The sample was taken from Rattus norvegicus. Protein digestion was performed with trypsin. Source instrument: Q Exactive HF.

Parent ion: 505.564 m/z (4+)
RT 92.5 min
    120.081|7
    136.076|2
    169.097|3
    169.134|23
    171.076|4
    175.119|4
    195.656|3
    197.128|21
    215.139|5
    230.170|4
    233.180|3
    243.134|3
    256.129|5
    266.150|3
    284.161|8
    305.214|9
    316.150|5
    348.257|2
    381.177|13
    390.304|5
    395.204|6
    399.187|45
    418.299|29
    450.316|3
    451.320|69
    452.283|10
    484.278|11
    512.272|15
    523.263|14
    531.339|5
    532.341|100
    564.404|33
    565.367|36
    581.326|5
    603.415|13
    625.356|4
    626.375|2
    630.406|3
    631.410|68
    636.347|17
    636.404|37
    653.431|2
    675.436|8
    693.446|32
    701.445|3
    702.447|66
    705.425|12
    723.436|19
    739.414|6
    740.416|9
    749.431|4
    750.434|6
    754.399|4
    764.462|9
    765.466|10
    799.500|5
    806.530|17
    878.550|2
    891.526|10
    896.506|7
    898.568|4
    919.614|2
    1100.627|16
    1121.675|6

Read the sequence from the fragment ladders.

The precursor's neutral mass is 2018.227 Da, given m/z 505.564 and charge 4+.

From a start of water plus a proton (19.018), the y ions read from the C-terminal end:
y1 451.320: +432.302 = K(+304.21)
y2 564.404: +113.084 = L/I
y3 693.446: +129.042 = E
y4 806.530: +113.084 = L/I
y5 919.614: +113.084 = L/I
y7 1121.675: +202.061 = a gap that fits A + M, or D + S (order open)
Beyond the last y ion, up to the whole peptide (MH+): 897.56 = a gap (residues unknown)

b series read N-terminus first; origin at a proton (1.007):
b1 418.299: +417.292 = L/I with the terminal +304.21
b2 532.341: +114.042 = N
b3 631.410: +99.069 = V
b4 702.447: +71.037 = A
b5 799.500: +97.053 = P
b6 898.568: +99.068 = V
b8 1100.627: +202.059 = a gap that fits A + M, or D + S (order open)

From these steps alone: [TMTpro]-LNVAPV[202.059]LLELK[TMTpro]. L stands for leucine or isoleucine, which have the same mass.

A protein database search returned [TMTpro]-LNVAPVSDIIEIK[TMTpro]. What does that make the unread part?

SD accounts for the 202.059 gap (calc. 202.059).
Calculated mass 2018.227 Da; observed 2018.227 Da.

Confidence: high, 99%
Annotation: y1+ +K[TMTpro] 451.320 | y2+ +I 564.404 | y3+ +E 693.446 | y4+ +I 806.530 | y5+ +I 919.614 | y7+ +SD 1121.675 | b1+ +[TMTpro]-L 418.299 | b2+ +N 532.341 | b3+ +V 631.410 | b4+ +A 702.447 | b5+ +P 799.500 | b6+ +V 898.568 | b8+ +SD 1100.627 | y3-H2O+ 675.436 | a1+ 390.304 | a3+ 603.415 | internal-AP 169.097 | internal-PV-CO 169.134 | internal-PV 197.128 | internal-IE-CO 215.139 | internal-IE 243.134 | internal-PVS-H2O 266.150 | internal-PVS 284.161 | internal-SDI 316.150 | internal-PVSD 399.187 | internal-PVSDI 512.272 | internal-PVSDII 625.356 | intact tag 305.214